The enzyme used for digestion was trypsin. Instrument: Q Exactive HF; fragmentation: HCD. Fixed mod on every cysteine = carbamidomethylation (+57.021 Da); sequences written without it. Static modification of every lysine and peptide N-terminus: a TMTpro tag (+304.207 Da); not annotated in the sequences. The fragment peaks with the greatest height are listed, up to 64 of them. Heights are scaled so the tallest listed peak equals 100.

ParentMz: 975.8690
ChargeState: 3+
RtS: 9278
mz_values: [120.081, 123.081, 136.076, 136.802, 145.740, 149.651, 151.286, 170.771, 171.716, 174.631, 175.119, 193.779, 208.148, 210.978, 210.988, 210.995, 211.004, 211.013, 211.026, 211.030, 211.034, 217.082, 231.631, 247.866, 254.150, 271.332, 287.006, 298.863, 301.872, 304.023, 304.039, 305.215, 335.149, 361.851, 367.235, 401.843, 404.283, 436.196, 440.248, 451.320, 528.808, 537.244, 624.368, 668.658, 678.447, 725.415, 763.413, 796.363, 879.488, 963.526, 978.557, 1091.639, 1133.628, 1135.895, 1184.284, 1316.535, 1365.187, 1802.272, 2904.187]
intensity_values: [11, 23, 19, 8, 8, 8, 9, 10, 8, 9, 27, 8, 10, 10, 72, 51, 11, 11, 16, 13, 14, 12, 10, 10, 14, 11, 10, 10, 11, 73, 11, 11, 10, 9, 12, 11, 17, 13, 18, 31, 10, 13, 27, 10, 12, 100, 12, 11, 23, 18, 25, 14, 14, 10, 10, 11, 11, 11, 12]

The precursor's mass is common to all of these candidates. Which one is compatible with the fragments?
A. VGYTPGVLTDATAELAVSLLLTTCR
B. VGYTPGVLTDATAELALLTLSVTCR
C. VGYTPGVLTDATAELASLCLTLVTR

A
Matched b and y ions per candidate: 13 for A, 10 for B and 8 for C.

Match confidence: 0.99
Fragment matches:
- y1, 175.119
- y2, 335.149
- y3, 436.196
- y4, 537.244
- y6, 763.413
- y8, 963.526
- y10, 1133.628
- b1, 404.283
- b3, 624.368
- b4, 725.415
- b6, 879.488
- b7, 978.557
- b8, 1091.639
- internal PGV, 254.150
- internal PGVL, 367.235
- imm(Y), 136.076
- intact tag, 305.215